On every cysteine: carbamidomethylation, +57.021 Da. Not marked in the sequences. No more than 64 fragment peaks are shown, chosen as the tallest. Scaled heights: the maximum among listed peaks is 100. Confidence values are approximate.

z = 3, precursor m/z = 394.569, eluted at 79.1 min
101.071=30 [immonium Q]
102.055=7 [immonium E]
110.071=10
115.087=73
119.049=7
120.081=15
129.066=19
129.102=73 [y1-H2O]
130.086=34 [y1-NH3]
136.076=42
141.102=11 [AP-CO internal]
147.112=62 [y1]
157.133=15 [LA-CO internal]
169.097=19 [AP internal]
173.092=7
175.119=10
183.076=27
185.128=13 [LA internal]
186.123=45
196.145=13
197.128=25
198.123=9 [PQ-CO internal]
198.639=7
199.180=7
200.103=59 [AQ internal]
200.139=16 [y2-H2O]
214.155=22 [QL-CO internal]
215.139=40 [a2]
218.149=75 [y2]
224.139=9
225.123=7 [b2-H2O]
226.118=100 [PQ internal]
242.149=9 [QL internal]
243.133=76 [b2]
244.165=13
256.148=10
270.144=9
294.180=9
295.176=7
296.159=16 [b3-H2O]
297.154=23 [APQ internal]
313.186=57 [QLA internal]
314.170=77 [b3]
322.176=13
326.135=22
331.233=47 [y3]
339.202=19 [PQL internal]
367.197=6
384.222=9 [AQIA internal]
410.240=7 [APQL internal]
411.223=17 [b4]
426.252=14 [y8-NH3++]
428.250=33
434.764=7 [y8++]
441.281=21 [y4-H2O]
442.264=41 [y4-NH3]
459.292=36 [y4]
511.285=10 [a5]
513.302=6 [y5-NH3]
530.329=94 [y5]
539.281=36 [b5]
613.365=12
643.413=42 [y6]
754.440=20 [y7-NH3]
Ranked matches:
#1 LEAPQLAQIAK - 0.99
Modified residues: none
Elemental formula: C53H92N14O16
Explained intensity: 74%
Bonds covered: 9 of 10
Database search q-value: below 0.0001

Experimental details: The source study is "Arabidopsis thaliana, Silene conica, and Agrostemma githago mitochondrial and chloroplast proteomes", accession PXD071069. The sample: organism: Arabidopsis thaliana; strain: Col-0; material: purified chloroplasts from rosette leaves; time: about 9 weeks after sowing; medium: potting mix, short day (10 h light); extract: PreOmics iST lysis, S-trap tryptic digest. The proteins were cleaved with trypsin. MS/MS on Q Exactive HF, fragmentation by HCD.